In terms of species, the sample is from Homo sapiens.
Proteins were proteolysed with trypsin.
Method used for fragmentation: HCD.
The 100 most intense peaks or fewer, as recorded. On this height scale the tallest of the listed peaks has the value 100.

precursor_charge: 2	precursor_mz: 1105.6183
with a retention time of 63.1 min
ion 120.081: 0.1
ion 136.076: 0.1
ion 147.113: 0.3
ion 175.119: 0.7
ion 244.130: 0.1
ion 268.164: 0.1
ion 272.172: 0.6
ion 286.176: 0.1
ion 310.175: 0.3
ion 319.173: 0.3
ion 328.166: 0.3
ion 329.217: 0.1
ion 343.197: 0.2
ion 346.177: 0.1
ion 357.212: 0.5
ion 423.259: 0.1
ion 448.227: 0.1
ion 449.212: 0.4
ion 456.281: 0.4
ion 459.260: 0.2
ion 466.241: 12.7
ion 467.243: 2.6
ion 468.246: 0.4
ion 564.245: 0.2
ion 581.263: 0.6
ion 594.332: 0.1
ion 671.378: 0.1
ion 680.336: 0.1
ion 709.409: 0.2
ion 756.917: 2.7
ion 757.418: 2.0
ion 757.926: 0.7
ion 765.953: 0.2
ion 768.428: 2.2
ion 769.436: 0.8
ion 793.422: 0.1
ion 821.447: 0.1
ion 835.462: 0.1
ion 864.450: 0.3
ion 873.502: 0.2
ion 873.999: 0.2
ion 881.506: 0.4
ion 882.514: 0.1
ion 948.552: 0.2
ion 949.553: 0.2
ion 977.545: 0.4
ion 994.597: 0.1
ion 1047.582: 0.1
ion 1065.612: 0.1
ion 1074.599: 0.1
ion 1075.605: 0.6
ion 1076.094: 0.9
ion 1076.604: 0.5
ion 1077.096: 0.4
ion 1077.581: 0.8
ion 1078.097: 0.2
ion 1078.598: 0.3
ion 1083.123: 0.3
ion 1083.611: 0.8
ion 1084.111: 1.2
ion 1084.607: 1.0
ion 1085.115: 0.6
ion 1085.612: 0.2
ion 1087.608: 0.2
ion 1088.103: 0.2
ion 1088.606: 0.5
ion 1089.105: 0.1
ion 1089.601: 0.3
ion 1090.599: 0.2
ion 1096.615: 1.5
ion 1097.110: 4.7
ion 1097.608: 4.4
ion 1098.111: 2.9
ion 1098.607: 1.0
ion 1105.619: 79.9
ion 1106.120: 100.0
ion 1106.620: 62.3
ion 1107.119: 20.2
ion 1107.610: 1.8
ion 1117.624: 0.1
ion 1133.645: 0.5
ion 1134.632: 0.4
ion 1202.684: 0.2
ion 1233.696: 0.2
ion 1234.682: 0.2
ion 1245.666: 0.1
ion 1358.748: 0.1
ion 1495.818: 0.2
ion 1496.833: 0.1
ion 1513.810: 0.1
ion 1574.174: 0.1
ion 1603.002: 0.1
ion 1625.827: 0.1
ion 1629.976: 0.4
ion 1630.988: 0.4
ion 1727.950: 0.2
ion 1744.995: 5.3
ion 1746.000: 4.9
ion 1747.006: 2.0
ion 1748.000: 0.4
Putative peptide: ITAAVIEHLERLALVDFGSR
Estimated probability: 99%
Modified residues: none | Elemental formula: C99H164N28O29 | Precursor error: +0.1 ppm | Matched intensity: 95% | Bond coverage: 16 of 19 | Protein: Glutamyl-tRNA(Gln) amidotransferase subunit C, mitochondrial (GATC, O43716) | Location: 32-51 | Protein's organism: Homo sapiens | Observed mass: 2209.222 Da
Identified fragments:
  175.119 y1
  319.173 y3
  466.241 y4
  581.263 y5
  680.336 y6
  793.422 y7
  864.450 y8
  977.545 y9
  1133.645 y10
  756.917 y13++
  821.447 y14++
  286.176 b3
  357.212 b4
  456.281 b5
  835.462 b8
  948.552 b9
  1077.581 b10
  1233.696 b11
  709.409 b13++
  765.953 b14++
  1629.976 b15
  1744.995 b16
  448.227 y4-H2O
  449.212 y4-NH3
  564.245 y5-NH3
  1245.666 y11-NH3
  1358.748 y12-NH3
  1495.818 y13-NH3
  268.164 b3-H2O
  1727.950 b16-NH3
  329.217 a4
  1096.615 prec-H2O++
  1097.110 prec-NH3++
  1105.619 prec++
  244.130 internal TAA
  343.197 internal TAAV
  120.081 imm. F
  467.243 y4 M+1
  468.246 y4 M+2
  757.418 y13++ M+1
  757.926 y13++ M+2
  949.553 b9 M+1
  1097.608 prec-NH3++ M+1
  1098.111 prec-NH3++ M+2
  1098.607 prec-NH3++ M+3
  1106.120 prec++ M+1
  1106.620 prec++ M+2
  1107.119 prec++ M+3
  1496.833 y13-NH3 M+1
  1630.988 b15 M+1
  1746.000 b16 M+1
  1747.006 b16 M+2
  1748.000 b16 M+3